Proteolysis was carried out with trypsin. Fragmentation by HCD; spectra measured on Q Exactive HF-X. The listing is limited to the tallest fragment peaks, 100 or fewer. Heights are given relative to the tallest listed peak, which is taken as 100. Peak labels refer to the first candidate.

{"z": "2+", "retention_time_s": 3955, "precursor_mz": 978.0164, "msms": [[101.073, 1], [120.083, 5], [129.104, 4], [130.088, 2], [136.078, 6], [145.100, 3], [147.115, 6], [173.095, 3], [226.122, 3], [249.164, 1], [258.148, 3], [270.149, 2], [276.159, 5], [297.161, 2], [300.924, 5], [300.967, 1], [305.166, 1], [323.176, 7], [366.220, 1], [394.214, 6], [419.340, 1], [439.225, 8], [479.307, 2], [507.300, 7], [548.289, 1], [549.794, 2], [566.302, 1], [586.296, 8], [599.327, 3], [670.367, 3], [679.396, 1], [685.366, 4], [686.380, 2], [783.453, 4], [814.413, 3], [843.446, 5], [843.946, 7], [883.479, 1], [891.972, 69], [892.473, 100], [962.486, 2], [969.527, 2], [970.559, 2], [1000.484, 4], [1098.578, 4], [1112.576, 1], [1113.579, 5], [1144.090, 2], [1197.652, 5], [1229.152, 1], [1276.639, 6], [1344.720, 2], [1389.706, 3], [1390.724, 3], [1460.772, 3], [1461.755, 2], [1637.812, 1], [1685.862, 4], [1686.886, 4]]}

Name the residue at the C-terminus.
K, lysine.

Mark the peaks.
- imm(Q), 101.073
- imm(F), 120.083
- y_1-H2O, 129.104
- y_1-NH3, 130.088
- imm(Y), 136.078
- a_2, 145.100
- y_1, 147.115
- b_2, 173.095
- int(PQ), 226.122
- y_2-H2O, 258.148
- b_3, 270.149
- y_2, 276.159
- int(PQA), 297.161
- int(PPQ), 323.176
- int(APPQ), 394.214
- y_3, 439.225
- int(PPQAL), 507.300
- b_6-H2O, 548.289
- b_6, 566.302
- y_4, 586.296
- int(PPQALY), 670.367
- y_5, 685.366
- y_6, 814.413
- y_13 2+, 843.446
- y_13 2+ M+1, 843.946
- y_14 2+, 891.972
- y_14 2+ M+1, 892.473
- y_7, 1000.484
- y_8, 1113.579
- y_9, 1276.639
- y_11, 1460.772

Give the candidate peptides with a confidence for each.
TAPPQALYLWEVFYEK, probability 99%

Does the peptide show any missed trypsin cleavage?
None present.

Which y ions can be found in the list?
y1, y2, y3, y4, y5, y6, y7, y8, y9, y11, y13 and y14.

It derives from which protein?
tRNA pseudouridine synthase A (truA, A0A2X0RTB3, Brochothrix thermosphacta), residues 233 to 248.

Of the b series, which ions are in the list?
b2, b3 and b6.